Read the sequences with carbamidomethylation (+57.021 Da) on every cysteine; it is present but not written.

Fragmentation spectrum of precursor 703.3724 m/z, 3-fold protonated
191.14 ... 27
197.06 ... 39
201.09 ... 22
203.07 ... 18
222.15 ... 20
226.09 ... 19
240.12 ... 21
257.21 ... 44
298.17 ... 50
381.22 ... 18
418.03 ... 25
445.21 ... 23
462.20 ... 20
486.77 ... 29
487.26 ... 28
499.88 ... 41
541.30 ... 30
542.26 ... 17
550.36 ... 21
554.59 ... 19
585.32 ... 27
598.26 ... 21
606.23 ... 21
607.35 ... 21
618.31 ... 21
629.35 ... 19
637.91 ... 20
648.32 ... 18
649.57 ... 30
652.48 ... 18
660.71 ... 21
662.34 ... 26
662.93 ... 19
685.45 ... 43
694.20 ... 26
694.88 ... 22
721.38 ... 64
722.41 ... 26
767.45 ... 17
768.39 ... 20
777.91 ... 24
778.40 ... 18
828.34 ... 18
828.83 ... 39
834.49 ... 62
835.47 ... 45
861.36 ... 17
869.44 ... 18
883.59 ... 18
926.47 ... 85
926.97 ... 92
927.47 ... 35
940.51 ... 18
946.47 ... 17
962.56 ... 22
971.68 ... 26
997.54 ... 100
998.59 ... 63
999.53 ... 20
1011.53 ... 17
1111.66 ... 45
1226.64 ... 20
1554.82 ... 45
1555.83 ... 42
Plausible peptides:
#1 KKPVTPTMDIYLDDESKK (0.99)
Modifications: none; Theoretical neutral mass: 2107.0871 Da; Precursor mass error: +3.9 ppm; Bond coverage: 9 of 17; Protein: Multifunctional fusion protein (rpo1C, A9A460); Precursor neutral mass: 2107.095 Da
Fragment matches: b(2)-NH3 = 240.12, b(2) = 257.21, y(7)²⁺ = 418.03, y(12)³⁺ = 486.77, b(9)²⁺ = 499.88, y(16)³⁺ = 618.31, b(11)²⁺ = 637.91, b(12)-H2O²⁺ = 685.45, b(12)²⁺ = 694.88, y(6) = 721.38, y(6) isotope = 722.41, y(13)²⁺ = 777.91, y(14)²⁺ = 828.83, y(7) = 834.49, b(8) = 883.59, y(16)²⁺ = 926.47, y(8) = 997.54, b(10) = 1111.66, y(13) = 1554.82, y(13) isotope = 1555.83

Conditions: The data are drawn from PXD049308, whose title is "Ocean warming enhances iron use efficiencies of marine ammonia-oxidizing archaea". The specimen is from Nitrosopumilus maritimus SCM1. Experimental condition: strain: SCM1; material: whole cells; medium: trace metal clean medium with 1 mM ammonia. Protein digestion was performed with trypsin. Recorded on Orbitrap Fusion. Fragments were measured at unit resolution, so match them within 0.5 m/z.